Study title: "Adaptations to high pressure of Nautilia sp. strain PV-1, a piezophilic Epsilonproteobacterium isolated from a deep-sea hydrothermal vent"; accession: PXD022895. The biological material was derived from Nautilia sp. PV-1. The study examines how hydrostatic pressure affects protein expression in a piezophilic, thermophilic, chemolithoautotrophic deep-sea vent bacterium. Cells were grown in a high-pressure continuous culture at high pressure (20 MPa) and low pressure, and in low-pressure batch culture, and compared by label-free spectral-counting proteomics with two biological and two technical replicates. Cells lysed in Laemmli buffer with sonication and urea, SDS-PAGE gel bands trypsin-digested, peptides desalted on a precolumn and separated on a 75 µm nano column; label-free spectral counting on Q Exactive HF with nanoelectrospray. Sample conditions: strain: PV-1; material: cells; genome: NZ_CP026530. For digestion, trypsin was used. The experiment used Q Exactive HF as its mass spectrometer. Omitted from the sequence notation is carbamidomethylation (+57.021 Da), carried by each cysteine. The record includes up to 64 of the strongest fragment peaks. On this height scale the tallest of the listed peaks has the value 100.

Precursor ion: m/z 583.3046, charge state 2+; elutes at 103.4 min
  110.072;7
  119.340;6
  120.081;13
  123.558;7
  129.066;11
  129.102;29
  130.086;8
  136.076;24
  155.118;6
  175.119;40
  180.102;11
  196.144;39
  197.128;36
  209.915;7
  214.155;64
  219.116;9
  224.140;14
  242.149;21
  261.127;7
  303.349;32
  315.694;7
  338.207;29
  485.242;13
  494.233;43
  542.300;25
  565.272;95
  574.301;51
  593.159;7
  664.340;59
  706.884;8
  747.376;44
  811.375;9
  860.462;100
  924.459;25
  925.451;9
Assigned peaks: 860.46 [y8-CH4SO] | 565.27 [y5] | 214.16 [a2] | 664.34 [y6] | 574.30 [precursor-H2O 2+] | 747.38 [y7-CH4SO] | 494.23 [y4] | 175.12 [y1] | 338.21 [b3-NH3] | 924.46 [y8] | 242.15 [b2] | 224.14 [b2-H2O] | 485.24 [b4-NH3] | 120.08 [imm. F] | 129.07 [internal AG] | 811.38 [y7] | 261.13 [internal LM[Oxidation]]
Best hit: QILM[Oxidation]VAGFDR
Confidence in the match: very strong
Calculated monoisotopic mass: 1164.5961 Da; Bond coverage: 6 of 9; Protein match: Aspartate--tRNA(Asp/Asn) ligase (aspS, B9L9Y6); Residues: 201-210; Residues whose order the peaks leave open: Q1-I2, G7-D9